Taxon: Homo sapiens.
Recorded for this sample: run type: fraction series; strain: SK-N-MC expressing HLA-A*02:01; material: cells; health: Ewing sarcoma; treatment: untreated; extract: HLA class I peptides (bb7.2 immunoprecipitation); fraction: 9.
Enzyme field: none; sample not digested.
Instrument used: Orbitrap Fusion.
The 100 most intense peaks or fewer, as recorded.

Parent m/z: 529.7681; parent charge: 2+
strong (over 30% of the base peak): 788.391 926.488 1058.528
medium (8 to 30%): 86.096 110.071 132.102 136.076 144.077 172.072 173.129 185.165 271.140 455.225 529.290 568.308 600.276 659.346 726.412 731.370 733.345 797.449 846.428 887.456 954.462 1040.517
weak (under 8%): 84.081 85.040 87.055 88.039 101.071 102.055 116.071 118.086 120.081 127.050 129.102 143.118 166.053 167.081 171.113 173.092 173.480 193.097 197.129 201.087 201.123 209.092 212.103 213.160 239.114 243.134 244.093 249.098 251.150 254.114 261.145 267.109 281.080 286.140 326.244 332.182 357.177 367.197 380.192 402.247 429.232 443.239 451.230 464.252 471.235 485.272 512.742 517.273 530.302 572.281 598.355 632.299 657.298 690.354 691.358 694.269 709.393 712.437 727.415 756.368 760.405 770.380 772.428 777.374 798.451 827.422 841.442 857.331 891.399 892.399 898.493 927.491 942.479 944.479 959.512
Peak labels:
imm. L/I	86.096
a1	87.055
imm. E	102.055
imm. H	110.071
y1	132.102
imm. Y	136.076
a2	144.077
y2-H2O	171.113
b2	172.072
b3-NH3	254.114
b3	271.140
int(LHE)	380.192
y4	455.225
int(GYLH)	471.235
y5	568.308
y6	731.370
y7-H2O	770.380
y7	788.391
y8	887.456
y9	944.479
precursor	1058.528
Suggested sequence: NGVGYLHEGL
Match confidence: 0.99
Theoretical neutral mass: 1057.5193 Da
Error: +2.3 ppm
Matched intensity: 49%
Cleavages seen: 7 of 9
Protein match: U5 small nuclear ribonucleoprotein 200 kDa helicase (SNRNP200, O75643)
Position in protein: 1615-1624
Likely co-fragmented peptide: SLYGDQIDM(ox) (2+, m/z 529.23): y1 166.053, b2 201.123, y2 281.080, y6 694.269, b7 777.374, y7 857.331, b8 892.399